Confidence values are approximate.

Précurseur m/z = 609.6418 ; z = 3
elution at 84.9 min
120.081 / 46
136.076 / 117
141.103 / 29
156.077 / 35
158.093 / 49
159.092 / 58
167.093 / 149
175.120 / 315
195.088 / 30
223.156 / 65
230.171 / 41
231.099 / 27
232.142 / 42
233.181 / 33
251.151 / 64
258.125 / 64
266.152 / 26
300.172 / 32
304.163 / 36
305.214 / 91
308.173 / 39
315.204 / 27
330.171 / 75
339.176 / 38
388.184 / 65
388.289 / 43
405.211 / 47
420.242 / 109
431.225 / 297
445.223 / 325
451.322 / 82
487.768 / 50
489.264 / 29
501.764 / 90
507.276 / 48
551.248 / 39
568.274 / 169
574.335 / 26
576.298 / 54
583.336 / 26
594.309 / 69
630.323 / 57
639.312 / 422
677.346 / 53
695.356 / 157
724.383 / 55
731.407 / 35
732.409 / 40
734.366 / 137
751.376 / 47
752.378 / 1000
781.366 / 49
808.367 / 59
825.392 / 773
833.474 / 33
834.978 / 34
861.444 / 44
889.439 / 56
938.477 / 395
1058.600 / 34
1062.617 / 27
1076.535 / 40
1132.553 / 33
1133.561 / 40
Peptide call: [TMTpro]-DSSTGHLWAYTER
How sure: confident, 99%
Chemical formula: C74[13C]7H120N20[15N]2O26; Calculated monoisotopic mass: 1825.8920 Da; Precursor error: +6.3 ppm; Intensity explained: 81%; Protein: Vacuolar protein sorting-associated protein 18 homolog (Vps18, Q8R307); Residues: 372-384; Taxon: Mus musculus; Neutral mass: 1825.904 Da
Peak assignments:
120.081 / 46 [none]
136.076 / 117 [Y immonium]
141.103 / 29 [none]
156.077 / 35 [none]
158.093 / 49 [y1-NH3]
159.092 / 58 [W immonium]
167.093 / 149 [int(GH-CO)]
175.120 / 315 [y1]
195.088 / 30 [int(GH)]
223.156 / 65 [int(HL-CO)]
230.171 / 41 [none]
231.099 / 27 [int(TE)]
232.142 / 42 [none]
233.181 / 33 [none]
251.151 / 64 [int(HL)]
258.125 / 64 [int(WA)]
266.152 / 26 [none]
300.172 / 32 [int(LW)]
304.163 / 36 [y2]
305.214 / 91 [intact tag]
308.173 / 39 [int(GHL)]
315.204 / 27 [none]
330.171 / 75 [none]
339.176 / 38 [none]
388.184 / 65 [y3-NH3]
388.289 / 43 [none]
405.211 / 47 [y3]
420.242 / 109 [b1]
431.225 / 297 [none]
445.223 / 325 [b6^2]
451.322 / 82 [none]
487.768 / 50 [none]
489.264 / 29 [b2-H2O]
501.764 / 90 [b7^2]
507.276 / 48 [b2]
551.248 / 39 [y4-NH3]
568.274 / 169 [y4]
574.335 / 26 [none]
576.298 / 54 [b3-H2O]
583.336 / 26 [none]
594.309 / 69 [b3]
630.323 / 57 [b9^2]
639.312 / 422 [y5]
677.346 / 53 [b4-H2O]
695.356 / 157 [b4]
724.383 / 55 [a5]
731.407 / 35 [none]
732.409 / 40 [none]
734.366 / 137 [b5-H2O]
751.376 / 47 [none]
752.378 / 1000 [b5]
781.366 / 49 [none]
808.367 / 59 [y6-NH3]
825.392 / 773 [y6]
833.474 / 33 [none]
834.978 / 34 [none]
861.444 / 44 [a6]
889.439 / 56 [b6]
938.477 / 395 [y7]
1058.600 / 34 [none]
1062.617 / 27 [none]
1076.535 / 40 [none]
1132.553 / 33 [y9]
1133.561 / 40 [y9 iso1]

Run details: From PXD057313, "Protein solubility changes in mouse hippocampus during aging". Organism of origin: Mus musculus. The study examines how protein solubility changes in the mouse hippocampus during aging, profiling soluble and insoluble protein fractions. Samples from different ages and fractions were labelled with 18-plex TMT, pooled, and fractionated by basic pH reverse phase chromatography, so each run holds all conditions. Hippocampal tissue fractions run on short gels, in-gel trypsin digestion, TMT18-plex labelling, pooled, basic pH RP fractionation, nano C18 90 min gradient LC-MS/MS on Orbitrap Exploris 480, data-dependent HCD. Sample details: run type: fraction series; material: hippocampus; fraction: 40. The digest was prepared with trypsin. These are HCD spectra acquired on Orbitrap Exploris 480.